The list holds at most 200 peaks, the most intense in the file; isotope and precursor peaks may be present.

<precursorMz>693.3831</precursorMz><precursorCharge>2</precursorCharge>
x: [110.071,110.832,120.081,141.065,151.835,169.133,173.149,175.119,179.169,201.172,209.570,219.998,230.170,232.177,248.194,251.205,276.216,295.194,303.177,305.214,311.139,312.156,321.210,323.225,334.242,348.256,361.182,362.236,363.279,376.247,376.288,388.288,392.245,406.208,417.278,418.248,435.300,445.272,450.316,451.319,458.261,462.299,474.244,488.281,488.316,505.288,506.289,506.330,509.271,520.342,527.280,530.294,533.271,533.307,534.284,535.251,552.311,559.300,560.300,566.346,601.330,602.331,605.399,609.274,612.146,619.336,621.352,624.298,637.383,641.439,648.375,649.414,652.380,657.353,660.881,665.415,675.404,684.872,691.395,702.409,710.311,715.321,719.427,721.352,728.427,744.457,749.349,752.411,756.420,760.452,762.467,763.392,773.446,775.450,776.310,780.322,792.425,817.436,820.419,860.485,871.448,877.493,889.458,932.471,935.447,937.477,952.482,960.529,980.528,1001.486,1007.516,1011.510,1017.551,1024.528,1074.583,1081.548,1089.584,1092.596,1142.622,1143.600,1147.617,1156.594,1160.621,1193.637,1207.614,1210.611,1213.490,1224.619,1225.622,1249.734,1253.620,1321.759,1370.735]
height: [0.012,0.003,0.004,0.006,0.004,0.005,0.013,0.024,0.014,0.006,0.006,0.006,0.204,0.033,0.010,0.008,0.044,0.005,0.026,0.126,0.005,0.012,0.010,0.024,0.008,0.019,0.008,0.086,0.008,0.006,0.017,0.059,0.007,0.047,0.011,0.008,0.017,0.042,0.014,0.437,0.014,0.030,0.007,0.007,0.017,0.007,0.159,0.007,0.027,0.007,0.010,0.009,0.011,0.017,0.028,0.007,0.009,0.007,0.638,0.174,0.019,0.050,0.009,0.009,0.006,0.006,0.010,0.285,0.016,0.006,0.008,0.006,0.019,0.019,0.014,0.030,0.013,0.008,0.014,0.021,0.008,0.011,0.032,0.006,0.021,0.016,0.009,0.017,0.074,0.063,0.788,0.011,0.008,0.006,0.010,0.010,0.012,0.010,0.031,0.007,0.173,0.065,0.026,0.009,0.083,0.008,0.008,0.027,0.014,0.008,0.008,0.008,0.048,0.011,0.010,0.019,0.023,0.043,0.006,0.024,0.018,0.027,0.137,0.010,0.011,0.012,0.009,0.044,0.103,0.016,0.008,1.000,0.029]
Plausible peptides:
  (tmtpro)-GM(ox)DPVDK(tmtpro) (confidence 99%)
Mods: a TMTpro tag on the N-terminus, oxidation on M2 and a TMTpro tag on K7
Calculated monoisotopic mass: 1384.7517 Da
Share of listed intensity explained: 50%
Bond coverage: 6 of 6
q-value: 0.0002
From protein: Exportin-T (Xpot, Q9CRT8)
Taxon: Mus musculus
Neutral mass: 1384.752 Da
Assigned peaks: 451.32 -> y1 | 566.35 -> y2 | 665.42 -> y3 | 762.47 -> y4 | 877.49 -> y5 | 1024.53 -> y6 | 362.24 -> b1 | 509.27 -> b2 | 624.30 -> b3 | 721.35 -> b4 | 820.42 -> b5 | 935.45 -> b6 | 744.46 -> y4-H2O | 960.53 -> y6-CH4SO | 445.27 -> b2-CH4SO | 560.30 -> b3-CH4SO | 657.35 -> b4-CH4SO | 756.42 -> b5-CH4SO | 871.45 -> b6-CH4SO | 334.24 -> a1 | 792.43 -> a5 | 684.87 -> p-NH3++ | 312.16 -> int. DPV | 305.21 -> whole tag

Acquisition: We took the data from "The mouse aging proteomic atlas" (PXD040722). In terms of species, the sample is from Mus musculus. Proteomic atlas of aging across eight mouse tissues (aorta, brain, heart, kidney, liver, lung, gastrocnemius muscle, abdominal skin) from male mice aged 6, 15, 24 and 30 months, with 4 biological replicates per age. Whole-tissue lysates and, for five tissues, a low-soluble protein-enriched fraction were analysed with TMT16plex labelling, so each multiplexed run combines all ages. Sample conditions: strain: C57BL/6J; genotype: wild type; mixed in run: ages 6, 15, 24 and 30 months. Digested with trypsin. Tandem mass spectra were obtained on Orbitrap Fusion Lumos.